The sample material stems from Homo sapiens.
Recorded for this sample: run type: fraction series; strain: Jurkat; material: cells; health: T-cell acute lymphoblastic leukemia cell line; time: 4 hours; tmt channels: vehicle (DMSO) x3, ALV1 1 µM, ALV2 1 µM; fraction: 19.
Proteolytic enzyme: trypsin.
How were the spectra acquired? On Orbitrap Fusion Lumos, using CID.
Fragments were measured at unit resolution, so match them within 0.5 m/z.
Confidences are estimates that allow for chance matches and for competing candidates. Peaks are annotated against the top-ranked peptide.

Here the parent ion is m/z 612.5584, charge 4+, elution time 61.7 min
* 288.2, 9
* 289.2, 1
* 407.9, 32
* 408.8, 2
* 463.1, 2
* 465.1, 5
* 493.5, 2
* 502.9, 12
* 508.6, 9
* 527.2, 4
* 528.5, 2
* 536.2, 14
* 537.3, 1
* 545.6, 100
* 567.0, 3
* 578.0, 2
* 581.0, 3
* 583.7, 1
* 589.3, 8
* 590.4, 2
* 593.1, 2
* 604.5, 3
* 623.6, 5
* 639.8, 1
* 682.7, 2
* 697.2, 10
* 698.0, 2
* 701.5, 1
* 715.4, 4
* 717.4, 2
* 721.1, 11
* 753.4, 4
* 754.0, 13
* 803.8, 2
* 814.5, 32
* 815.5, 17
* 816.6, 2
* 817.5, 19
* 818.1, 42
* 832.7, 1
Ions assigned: y_2 at 288.2, y_5 at 589.3, y_7 at 814.5, y_7(2+) at 407.9, b_8(2+) at 567.0, b_9(2+) at 623.6, b_10(2+) at 697.2, b_10(3+) at 465.1, b_11(2+) at 753.4, b_11(3+) at 502.9, b_12(3+) at 545.6, b_17(3+) at 721.1, b_12(2+) or b_6-H2O at 817.5, y_5 iso1 at 590.4, y_7 iso1 at 815.5
Peptide matches:
1. (+229.16)-DGQPAHC(+57.02)HLFLQPQGEDLR	0.99
PTMs: a TMT 6/10/11-plex tag on the N-terminus and carbamidomethylation on C7
Elemental formula: C103[13C]4H164N31[15N]O32S
Mass error: +1.2 ppm
Explained intensity: 69%
Bond coverage: 7 of 18
From protein: ATP-dependent DNA helicase Q4 (RECQL4, O94761)
Protein positions: 808-826
Taxon: Homo sapiens
Measured neutral mass: 2446.204 Da
Stretches of unproven order: D1-H8, P13-Q14, G15-D17, L18-R19